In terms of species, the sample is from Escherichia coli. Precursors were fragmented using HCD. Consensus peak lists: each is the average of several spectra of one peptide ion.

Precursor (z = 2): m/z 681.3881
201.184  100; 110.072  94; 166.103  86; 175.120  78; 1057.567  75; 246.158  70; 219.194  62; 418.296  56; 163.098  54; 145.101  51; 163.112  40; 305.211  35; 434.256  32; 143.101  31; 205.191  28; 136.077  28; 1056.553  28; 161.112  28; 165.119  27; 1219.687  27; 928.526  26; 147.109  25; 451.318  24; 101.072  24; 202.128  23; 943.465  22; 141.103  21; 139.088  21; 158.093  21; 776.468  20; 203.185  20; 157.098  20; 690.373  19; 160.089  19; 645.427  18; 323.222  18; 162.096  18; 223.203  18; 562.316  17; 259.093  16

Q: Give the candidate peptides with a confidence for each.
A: (itraq8)-EQQLLAEAR
Certainty: confident, 99%
Also possible: none close

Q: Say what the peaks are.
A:
ion	m/z
immonium Q	101.07
y(1)-NH3	158.09
y(1)	175.12
y(2)	246.16
tag ion	305.21
b(1)	434.26
b(2)	562.32
b(3)	690.37
y(8)	928.53

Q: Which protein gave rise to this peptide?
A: Biopolymer transport protein ExbB (exbB, P0ABU7), residues 58 to 66.